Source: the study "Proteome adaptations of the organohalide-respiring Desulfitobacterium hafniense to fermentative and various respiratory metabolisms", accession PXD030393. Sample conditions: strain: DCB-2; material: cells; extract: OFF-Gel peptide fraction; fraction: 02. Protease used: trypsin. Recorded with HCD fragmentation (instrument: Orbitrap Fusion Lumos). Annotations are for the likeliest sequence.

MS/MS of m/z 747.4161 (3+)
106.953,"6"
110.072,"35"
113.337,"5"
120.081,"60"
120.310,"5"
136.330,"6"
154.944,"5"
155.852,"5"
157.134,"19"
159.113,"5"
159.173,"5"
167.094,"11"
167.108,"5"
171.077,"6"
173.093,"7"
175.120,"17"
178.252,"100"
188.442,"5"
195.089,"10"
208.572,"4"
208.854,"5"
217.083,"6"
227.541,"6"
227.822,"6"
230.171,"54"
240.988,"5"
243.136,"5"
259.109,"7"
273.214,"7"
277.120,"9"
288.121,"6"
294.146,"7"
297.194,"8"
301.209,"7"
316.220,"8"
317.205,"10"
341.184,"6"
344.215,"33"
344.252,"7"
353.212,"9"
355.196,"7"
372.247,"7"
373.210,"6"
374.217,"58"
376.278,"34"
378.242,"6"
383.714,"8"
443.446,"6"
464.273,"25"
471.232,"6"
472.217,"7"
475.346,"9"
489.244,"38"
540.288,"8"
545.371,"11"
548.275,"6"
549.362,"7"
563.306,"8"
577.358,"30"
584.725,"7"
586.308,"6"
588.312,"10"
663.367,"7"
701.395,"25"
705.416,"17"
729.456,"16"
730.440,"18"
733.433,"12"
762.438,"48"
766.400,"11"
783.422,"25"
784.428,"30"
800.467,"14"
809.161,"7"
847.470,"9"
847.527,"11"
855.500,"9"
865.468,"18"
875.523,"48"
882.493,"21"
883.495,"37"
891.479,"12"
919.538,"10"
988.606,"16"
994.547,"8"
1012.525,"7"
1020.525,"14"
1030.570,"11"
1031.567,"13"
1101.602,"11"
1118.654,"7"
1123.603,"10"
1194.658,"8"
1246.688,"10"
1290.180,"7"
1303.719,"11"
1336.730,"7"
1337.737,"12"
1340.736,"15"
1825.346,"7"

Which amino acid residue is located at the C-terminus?
Arginine, i.e. R.

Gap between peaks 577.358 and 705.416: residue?
Measured gap 128.058 versus residue mass 128.059: a match to glutamine (Q).

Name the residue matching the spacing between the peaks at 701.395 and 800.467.
A residue mass of 99.068, that of valine (V), matches the observed gap of 99.072.

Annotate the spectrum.
y1	175.120
y4	374.217
y5	489.244
y6	588.312
y7	701.395
y8	800.467
y10	994.547
b1	317.205
b2	464.273
b3	577.358
b4	705.416
b5	762.438
b6	875.523
b7	988.606
b9	1246.688
b10	1303.719
y5-NH3	472.217
a3	549.362
a6	847.527
imm. H	110.072
imm. F	120.081
whole tag	230.171

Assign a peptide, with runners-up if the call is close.
1) (tmt)-SFIQGLIEEGHVLVN(deam)GAAR (high)